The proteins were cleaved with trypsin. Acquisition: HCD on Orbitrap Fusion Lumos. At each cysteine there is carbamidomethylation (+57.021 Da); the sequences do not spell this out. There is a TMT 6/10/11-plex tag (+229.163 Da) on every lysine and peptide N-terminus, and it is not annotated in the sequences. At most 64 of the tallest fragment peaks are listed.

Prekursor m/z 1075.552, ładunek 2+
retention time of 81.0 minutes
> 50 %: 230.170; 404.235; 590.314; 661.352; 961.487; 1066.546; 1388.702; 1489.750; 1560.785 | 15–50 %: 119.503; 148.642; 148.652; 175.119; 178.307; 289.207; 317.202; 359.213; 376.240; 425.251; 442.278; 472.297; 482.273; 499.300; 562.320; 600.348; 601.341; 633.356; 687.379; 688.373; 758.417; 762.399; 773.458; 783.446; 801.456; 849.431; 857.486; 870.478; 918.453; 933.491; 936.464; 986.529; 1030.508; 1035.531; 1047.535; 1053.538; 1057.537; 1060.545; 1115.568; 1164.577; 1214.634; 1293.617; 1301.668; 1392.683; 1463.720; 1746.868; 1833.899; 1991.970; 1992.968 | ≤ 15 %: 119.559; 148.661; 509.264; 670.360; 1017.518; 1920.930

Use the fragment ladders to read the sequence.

Charge 2+ and m/z 1075.552 put the neutral mass of the precursor at 2149.089 Da.

The y ladder begins at 19.018 (water plus a proton) and is read from the C-terminus:
y1 175.119: +156.101 = R
y(n) 442.278: +267.159 = a gap of unknown composition
y(n) 499.300: +57.022 = G
y(n) 600.348: +101.048 = T
y(n) 687.379: +87.031 = S
y(n) 758.417: +71.038 = A
y(n) 857.486: +99.069 = V
y(n) 986.529: +129.043 = E
y(n) 1115.568: +129.039 = E
y(n) 1214.634: +99.066 = V
y(n) 1301.668: +87.034 = S
y(n) 1388.702: +87.034 = S
y(n) 1489.750: +101.048 = T
y(n) 1560.785: +71.035 = A
y(n) 1746.868: +186.083 = W
y(n) 1833.899: +87.031 = S
Going from the last y ion to the whole peptide (MH+): 316.20 = S with the terminal +229.16

b-ion series, N-terminus onward, starting at 1.007 (a proton):
b1 317.202: +316.195 = S with the terminal +229.16
b2 404.235: +87.033 = S
b3 590.314: +186.079 = W
b4 661.352: +71.038 = A
b5 762.399: +101.047 = T
b6 849.431: +87.032 = S
b7 936.464: +87.033 = S
b8 1035.531: +99.067 = V
b9 1164.577: +129.046 = E
b10 1293.617: +129.040 = E
b11 1392.683: +99.066 = V
b12 1463.720: +71.037 = A

The steps fix SSWATSSVEEVASTG<267.159>R, where a mass stands for residues that they leave open.

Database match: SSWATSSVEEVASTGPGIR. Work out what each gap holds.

Gap 267.159 -> PGI (267.158)
Total: 2149.085 Da calculated, 2149.089 Da from the precursor.

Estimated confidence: 0.99
Interpreted peaks: 175.119 = y1, 230.170 = whole tag, 289.207 = a1, 317.202 = b1, 376.240 = a2, 404.235 = b2, 425.251 = y4-NH3, 442.278 = y4, 482.273 = y5-NH3, 499.300 = y5, 562.320 = a3, 590.314 = b3, 600.348 = y6, 633.356 = a4, 661.352 = b4, 687.379 = y7, 758.417 = y8, 762.399 = b5, 849.431 = b6, 857.486 = y9, 918.453 = b7-H2O, 936.464 = b7, 986.529 = y10, 1017.518 = b8-H2O, 1035.531 = b8, 1066.546 = precursor-H2O^2, 1115.568 = y11, 1164.577 = b9, 1214.634 = y12, 1293.617 = b10, 1301.668 = y13, 1388.702 = y14, 1392.683 = b11, 1463.720 = b12, 1489.750 = y15, 1560.785 = y16, 1746.868 = y17, 1833.899 = y18